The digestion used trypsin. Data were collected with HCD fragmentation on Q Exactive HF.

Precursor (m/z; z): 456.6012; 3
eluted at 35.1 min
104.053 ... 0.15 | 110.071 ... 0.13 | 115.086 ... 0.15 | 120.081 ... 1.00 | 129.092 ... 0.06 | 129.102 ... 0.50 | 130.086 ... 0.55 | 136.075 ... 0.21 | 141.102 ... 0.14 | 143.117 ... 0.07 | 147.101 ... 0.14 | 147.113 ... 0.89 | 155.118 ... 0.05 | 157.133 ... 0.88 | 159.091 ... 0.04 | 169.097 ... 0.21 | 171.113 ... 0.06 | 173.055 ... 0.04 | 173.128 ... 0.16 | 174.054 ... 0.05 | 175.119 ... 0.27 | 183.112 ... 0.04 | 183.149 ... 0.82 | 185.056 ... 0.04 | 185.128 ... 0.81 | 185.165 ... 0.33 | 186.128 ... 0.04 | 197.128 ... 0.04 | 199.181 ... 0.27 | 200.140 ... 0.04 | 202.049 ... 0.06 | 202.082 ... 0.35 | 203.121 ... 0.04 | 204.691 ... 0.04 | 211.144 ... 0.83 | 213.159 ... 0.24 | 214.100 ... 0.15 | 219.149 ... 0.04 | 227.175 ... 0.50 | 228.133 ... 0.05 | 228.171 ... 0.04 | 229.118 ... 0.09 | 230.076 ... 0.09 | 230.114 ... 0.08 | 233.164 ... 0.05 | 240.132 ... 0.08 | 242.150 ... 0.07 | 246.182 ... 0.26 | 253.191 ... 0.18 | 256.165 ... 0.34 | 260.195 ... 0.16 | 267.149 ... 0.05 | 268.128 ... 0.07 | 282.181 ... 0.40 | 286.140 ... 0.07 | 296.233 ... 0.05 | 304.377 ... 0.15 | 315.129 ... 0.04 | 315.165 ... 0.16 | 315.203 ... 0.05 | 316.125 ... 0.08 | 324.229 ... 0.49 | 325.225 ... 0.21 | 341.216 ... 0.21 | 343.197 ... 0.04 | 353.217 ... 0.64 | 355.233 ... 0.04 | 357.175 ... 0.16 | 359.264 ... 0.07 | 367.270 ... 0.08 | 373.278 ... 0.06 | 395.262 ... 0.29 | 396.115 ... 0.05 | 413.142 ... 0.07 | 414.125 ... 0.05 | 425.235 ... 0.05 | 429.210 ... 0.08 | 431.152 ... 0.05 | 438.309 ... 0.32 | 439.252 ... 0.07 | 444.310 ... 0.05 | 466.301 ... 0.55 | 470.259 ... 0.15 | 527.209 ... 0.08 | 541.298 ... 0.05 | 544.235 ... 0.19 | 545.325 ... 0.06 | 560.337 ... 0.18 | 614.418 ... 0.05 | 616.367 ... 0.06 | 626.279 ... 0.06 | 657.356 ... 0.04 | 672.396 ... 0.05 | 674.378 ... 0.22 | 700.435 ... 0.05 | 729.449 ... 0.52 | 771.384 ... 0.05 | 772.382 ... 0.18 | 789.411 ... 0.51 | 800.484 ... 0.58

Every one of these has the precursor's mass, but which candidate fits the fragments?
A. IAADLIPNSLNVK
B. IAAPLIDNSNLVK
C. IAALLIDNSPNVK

Candidate B: IAAPLIDNSNLVK.

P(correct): 0.99
Fragment ions: y1-H2O+ = 129.102 | y1-NH3+ = 130.086 | y1+ = 147.113 | a2+ = 157.133 | b2+ = 185.128 | a3+ = 228.171 | AAP internal = 240.132 | y2+ = 246.182 | b3+ = 256.165 | APL internal = 282.181 | SNL internal = 315.165 | NSN internal = 316.125 | PLI internal = 324.229 | a4+ = 325.225 | b4+ = 353.217 | y3+ = 359.264 | APLI internal = 395.262 | NSNL internal = 429.210 | DNSN internal = 431.152 | a5+ = 438.309 | PLID internal = 439.252 | b5+ = 466.301 | y5+ = 560.337 | y6-NH3+ = 657.356 | y6+ = 674.378 | y7-NH3+ = 772.382 | y7+ = 789.411